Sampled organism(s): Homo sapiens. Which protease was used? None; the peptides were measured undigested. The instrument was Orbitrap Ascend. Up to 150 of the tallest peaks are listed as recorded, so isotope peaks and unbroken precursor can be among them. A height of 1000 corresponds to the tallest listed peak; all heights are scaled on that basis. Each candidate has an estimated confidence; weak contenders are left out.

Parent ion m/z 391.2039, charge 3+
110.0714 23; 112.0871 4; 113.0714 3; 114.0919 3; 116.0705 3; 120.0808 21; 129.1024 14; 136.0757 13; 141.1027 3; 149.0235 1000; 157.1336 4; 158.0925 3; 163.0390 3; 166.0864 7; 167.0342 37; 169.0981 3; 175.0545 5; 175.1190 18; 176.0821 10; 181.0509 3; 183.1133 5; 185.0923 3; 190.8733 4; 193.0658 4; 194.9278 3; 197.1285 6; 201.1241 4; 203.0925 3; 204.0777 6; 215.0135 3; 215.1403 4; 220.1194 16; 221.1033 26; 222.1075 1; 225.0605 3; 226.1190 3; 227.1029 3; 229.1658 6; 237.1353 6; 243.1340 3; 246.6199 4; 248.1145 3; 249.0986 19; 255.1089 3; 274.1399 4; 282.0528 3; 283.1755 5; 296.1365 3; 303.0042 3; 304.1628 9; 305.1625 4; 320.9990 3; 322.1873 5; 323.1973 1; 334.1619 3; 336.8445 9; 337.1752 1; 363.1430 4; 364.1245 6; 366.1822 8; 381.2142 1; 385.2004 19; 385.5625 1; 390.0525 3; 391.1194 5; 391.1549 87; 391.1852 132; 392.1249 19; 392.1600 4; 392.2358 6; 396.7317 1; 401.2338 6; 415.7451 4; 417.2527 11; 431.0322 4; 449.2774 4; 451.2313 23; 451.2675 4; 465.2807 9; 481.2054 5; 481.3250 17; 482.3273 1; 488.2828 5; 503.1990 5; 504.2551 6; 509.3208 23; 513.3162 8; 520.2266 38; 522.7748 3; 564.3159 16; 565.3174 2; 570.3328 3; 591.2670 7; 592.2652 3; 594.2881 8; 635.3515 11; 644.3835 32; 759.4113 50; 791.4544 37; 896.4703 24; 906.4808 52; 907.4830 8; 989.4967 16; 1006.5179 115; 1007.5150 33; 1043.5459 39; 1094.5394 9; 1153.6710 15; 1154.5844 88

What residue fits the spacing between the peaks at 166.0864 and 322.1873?
The spacing of 156.1009 matches arginine (R), whose residue mass is 156.1011.

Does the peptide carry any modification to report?
No, none to report.

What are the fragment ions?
{"110.0714": "imm H", "112.0871": "imm R-17", "120.0808": "imm F", "166.0864": "y1", "226.1190": "y3^2", "248.1145": "b2-18", "249.0986": "b2-17", "296.1365": "b5-17^2", "322.1873": "y2", "363.1430": "b3-18", "364.1245": "b3-17", "385.2004": "p-18^3", "451.2313": "y3", "520.2266": "b4-17", "564.3159": "y4", "565.3174": "y4 iso1", "591.2670": "b5-17", "592.2652": "b5-17 iso1", "635.3515": "y5", "791.4544": "y6", "906.4808": "y7", "907.4830": "y7 iso1", "989.4967": "b8-17", "1006.5179": "b8", "1007.5150": "b8 iso1", "1043.5459": "y8"}

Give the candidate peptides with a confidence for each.
QHDRALERF
ID confidence: almost certain
Runners-up: -

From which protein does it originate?
Protein pelota homolog (PELO, Q9BRX2), residues 177 to 185.

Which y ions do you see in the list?
y1, y2, y3, y4, y5, y6, y7 and y8.

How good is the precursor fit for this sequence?
The expected m/z is 391.2037, making the error +0.4 ppm.

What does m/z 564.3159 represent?
The identity of the m/z 564.3159 peak is y4: the last 4 residues (LERF), charge 1+.